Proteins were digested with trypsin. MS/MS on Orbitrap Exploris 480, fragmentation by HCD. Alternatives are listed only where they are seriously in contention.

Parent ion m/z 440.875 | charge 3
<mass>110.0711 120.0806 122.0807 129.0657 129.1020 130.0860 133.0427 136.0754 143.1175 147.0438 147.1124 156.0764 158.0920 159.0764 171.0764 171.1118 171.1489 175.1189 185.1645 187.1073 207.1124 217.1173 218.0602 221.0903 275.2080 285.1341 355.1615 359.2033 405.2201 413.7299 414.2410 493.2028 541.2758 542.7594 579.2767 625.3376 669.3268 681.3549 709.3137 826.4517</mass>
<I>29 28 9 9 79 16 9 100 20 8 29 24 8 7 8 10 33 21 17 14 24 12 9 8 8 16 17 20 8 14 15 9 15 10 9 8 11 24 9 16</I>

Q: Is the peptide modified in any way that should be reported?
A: Yes, the peptide has carbamidomethylation on C3.

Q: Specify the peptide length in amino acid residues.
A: 11 residues in total.

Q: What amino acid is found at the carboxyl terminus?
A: R, that is, arginine.

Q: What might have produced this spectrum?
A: YGC(cam)NPNQKPSR
Confidence: very high
Alternatives: -

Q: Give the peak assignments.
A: {"175.12": "y1", "359.20": "y3", "826.45": "y7", "413.73": "y7 2+", "579.28": "y10 2+", "221.09": "b2", "158.09": "y1-NH3", "405.22": "y7-NH3 2+", "133.04": "C(cam) immonium", "136.08": "Y immonium"}

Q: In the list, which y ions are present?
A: y1, y3, y7 and y10.

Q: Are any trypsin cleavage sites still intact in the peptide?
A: The peptide contains none.

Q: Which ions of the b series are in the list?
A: b2.